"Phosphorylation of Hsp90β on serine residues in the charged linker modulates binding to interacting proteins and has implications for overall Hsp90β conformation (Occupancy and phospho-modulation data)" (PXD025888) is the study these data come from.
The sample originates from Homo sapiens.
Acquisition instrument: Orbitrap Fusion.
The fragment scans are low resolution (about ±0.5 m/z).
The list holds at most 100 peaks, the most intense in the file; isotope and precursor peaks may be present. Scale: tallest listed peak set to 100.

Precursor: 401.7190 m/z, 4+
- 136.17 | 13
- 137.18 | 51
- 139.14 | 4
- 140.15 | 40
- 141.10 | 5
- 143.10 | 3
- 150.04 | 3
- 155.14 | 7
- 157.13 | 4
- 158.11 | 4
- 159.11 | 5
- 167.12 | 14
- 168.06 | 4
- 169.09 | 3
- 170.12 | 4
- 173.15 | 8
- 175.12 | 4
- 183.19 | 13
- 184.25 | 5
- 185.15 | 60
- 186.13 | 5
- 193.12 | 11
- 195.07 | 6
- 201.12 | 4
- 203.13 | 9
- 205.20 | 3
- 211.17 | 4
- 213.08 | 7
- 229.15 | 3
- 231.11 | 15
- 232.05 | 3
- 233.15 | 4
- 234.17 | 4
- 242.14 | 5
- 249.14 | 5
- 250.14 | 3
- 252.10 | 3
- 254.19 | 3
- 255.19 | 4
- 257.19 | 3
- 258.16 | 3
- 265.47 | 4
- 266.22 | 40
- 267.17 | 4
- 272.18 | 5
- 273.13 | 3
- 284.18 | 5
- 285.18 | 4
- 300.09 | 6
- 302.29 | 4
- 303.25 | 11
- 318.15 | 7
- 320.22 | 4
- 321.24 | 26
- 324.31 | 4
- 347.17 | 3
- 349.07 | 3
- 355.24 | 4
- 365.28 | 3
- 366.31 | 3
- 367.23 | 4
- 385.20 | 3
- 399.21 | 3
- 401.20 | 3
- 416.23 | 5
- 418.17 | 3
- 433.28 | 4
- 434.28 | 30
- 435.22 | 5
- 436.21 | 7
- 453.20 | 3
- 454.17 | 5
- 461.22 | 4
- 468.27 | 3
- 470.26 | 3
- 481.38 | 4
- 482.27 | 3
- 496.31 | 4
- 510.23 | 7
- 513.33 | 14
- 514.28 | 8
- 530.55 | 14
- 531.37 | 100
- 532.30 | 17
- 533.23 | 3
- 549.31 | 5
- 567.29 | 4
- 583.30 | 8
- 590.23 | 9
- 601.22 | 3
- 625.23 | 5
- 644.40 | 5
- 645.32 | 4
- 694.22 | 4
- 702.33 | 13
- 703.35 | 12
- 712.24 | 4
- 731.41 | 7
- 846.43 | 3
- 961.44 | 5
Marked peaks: y_4 = 531.37 | y_1 = 185.15 | y_4^2 = 266.22 | y_3 = 434.28 | y_2 = 321.24 | y_4 isotope = 532.30 | b_2 = 231.11 | y_4-H2O = 513.33 | y_1-H2O = 167.12 | y_2-H2O = 303.25 | a_2 = 203.13 | b_2-H2O = 213.08 | y_6 = 731.41 | y_5 = 644.40 | y_3 isotope = 435.22 | y_7 = 846.43
Peptide: ETEFK[+8.0142]DDSLPIK[+8.0142]R[+10.0083]
How sure: firm, 99%
Modified residues: a heavy SILAC label on K5, a heavy SILAC label on K12 and a heavy SILAC label on R13 | Precursor mass error: +0.3 ppm | Source protein: CD2-associated protein (CD2AP, Q9Y5K6) | Organism: Homo sapiens | Stretches of unproven order: E1-T2, E3-D6